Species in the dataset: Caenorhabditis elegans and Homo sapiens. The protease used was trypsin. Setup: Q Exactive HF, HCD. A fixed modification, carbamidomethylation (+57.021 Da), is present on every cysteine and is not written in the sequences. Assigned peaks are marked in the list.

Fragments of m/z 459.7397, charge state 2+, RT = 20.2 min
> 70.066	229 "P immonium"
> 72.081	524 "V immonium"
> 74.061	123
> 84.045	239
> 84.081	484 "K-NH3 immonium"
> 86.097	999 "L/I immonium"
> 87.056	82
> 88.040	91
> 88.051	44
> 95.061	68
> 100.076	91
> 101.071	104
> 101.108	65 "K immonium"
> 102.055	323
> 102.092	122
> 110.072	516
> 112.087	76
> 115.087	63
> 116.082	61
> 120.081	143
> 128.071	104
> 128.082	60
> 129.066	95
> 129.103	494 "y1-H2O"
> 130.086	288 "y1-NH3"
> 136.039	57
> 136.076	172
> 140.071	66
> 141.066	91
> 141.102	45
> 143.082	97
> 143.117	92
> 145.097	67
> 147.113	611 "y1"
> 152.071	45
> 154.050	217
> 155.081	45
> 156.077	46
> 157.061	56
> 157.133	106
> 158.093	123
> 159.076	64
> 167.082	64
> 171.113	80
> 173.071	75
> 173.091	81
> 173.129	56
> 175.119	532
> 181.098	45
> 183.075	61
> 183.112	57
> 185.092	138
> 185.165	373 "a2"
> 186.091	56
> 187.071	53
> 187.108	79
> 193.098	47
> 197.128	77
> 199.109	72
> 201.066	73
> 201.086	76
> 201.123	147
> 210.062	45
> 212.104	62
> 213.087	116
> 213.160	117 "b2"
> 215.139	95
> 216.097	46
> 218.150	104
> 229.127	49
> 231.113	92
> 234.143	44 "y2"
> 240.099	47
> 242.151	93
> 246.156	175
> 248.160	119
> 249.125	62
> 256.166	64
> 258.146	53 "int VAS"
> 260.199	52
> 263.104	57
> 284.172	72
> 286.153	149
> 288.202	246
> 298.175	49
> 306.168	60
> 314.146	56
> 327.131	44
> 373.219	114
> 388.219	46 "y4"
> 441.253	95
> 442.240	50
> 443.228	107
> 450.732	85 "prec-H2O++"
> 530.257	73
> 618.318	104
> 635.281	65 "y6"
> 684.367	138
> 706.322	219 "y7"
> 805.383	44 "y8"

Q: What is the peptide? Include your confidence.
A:
- LVASCGPSK - very high, 98%

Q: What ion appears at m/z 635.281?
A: The signal at m/z 635.281 corresponds to y6, namely the last 6 residues (SCGPSK), charge 1+.